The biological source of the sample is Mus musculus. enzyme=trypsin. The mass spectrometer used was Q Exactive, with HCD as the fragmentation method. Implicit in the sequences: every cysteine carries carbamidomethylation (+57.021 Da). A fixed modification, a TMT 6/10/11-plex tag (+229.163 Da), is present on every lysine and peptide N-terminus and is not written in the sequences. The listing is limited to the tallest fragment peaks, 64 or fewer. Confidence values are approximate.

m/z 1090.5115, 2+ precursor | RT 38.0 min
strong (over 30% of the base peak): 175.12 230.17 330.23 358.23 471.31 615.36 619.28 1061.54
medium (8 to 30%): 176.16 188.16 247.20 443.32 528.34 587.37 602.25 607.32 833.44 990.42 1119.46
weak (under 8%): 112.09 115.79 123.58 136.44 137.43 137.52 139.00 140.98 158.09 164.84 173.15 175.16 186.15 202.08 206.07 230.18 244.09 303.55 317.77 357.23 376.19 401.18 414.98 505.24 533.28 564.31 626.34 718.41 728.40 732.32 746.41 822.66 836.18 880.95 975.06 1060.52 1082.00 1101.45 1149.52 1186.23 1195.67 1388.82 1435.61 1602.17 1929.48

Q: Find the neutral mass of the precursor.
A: Neutral mass = 2 × (m/z − 1.00728) = 2179.008 Da.

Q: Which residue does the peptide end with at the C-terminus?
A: Arginine, written R.

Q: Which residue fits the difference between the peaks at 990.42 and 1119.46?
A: The interval measures 129.04 and matches glutamate (E), residue mass 129.04.

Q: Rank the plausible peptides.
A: QLGSMSLDEQQDNSNER
Confidence: high

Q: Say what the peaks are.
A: 112.09: imm. R-NH3, 158.09: y1-NH3, 175.12: y1, 202.08: internal NS, 230.17: cleaved tag, 244.09: internal QD, 330.23: a1, 358.23: b1, 401.18: y3-NH3, 443.32: a2, 471.31: b2, 505.24: y4, 528.34: b3, 587.37: a4, 602.25: y5-NH3, 615.36: b4, 619.28: y5, 718.41: a5, 728.40: b5-H2O, 746.41: b5, 833.44: b6, 990.42: y8, 1061.54: b8, 1082.00: prec-NH3 2+, 1101.45: y9-H2O, 1119.46: y9